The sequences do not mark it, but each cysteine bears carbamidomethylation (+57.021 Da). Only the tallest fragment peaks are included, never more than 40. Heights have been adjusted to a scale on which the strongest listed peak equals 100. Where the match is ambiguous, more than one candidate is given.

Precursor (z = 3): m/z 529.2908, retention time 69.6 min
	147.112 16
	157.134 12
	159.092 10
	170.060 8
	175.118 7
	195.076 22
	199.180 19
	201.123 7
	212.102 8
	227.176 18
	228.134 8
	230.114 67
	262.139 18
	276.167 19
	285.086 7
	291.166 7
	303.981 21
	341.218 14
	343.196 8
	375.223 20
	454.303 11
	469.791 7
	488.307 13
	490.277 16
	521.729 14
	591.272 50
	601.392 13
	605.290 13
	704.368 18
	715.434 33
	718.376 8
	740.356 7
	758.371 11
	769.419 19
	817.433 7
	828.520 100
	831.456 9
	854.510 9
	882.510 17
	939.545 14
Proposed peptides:
#1 ELRELQLLGEETR | probable
PTMs: none; Bonds covered: 5 of 12; Organism: Bos taurus
Fragment assignments: y1 175.118, y2 276.167, y5 591.272, y6 704.368, b6 769.419, y7 817.433, a7 854.510, b7 882.510

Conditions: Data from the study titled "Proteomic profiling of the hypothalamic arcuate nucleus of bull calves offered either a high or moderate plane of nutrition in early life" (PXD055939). Material from Bos taurus was analysed. Experimental condition: material: hypothalamic arcuate nucleus. The digest was prepared with trypsin. MS/MS on Q Exactive HF, fragmentation by HCD.